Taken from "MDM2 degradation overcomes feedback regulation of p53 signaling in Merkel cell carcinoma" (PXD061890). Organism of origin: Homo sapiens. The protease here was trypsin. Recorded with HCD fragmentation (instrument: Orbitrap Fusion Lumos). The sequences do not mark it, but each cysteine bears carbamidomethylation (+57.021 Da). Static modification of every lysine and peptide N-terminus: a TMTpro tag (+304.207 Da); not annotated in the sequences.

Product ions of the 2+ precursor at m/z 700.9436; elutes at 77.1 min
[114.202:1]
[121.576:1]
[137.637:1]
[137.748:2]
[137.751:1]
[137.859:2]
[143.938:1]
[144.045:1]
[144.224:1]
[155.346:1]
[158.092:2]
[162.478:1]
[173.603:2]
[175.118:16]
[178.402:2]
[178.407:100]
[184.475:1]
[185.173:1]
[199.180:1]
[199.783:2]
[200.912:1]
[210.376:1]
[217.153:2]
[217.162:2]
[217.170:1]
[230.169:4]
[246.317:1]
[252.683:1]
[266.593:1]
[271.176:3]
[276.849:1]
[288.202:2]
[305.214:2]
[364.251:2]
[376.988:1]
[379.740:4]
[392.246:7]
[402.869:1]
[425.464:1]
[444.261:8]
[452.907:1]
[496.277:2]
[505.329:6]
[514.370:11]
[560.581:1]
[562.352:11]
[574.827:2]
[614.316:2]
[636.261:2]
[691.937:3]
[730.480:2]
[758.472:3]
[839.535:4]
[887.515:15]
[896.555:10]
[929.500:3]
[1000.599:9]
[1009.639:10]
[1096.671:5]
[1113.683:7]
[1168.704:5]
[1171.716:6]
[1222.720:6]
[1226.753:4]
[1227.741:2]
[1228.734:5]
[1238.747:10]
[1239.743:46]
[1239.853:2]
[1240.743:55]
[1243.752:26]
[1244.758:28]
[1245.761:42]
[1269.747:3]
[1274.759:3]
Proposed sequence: SLGPVELLLR - high, 99%
Monoisotopic mass: 1399.8723 Da | Error: +0.2 ppm | Intensity explained: 23% | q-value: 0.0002 | From protein: Serine/threonine-protein kinase N1 (PKN1, Q16512) | Location: 69-78 | Precursor neutral mass: 1399.873 Da | Order not shown by the fragments: P4-V5
Interpreted peaks:
158.092 y1-NH3
175.118 y1
271.176 y2-NH3
288.202 y2
305.214 intact tag
364.251 a1
392.246 b1
505.329 b2
514.370 y4
562.352 b3
691.937 precursor-H2O²⁺
730.480 a5
758.472 b5
839.535 y7
887.515 b6
896.555 y8
1000.599 b7
1009.639 y9
1113.683 b8